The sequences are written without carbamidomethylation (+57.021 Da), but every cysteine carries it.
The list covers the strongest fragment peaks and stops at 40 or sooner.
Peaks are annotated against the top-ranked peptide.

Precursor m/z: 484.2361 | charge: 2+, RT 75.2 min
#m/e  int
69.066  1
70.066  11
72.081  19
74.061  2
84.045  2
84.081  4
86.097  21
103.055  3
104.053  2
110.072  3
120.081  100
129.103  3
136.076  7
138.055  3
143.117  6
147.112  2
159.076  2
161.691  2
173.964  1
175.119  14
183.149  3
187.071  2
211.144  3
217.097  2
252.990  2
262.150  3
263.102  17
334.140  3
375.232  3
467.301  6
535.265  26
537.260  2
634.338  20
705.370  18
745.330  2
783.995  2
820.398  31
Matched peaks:
  72.08 imm V
  86.10 imm L/I
  120.08 imm F
  159.08 internal-N[Deamidated]A-CO
  175.12 y1
  187.07 internal-N[Deamidated]A
  262.15 y2
  263.10 b2
  334.14 b3
  375.23 y3
  535.27 y4
  634.34 y5
  705.37 y6
  820.40 y7
First choice: FN[Deamidated]AVCLSR (99%)
Formula: C41H66N12O13S
Cleavages seen: 7 of 7
Species: Homo sapiens
Measured neutral mass: 966.458 Da

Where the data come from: The material is from Homo sapiens. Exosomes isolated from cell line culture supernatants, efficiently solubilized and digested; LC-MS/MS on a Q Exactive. Conditions of this sample: strain: SKOV3; material: exosomes from cell culture; health: epithelial ovarian cancer; method: Q Exactive LC-MS/MS. Protease: trypsin. Spectra were acquired by HCD fragmentation.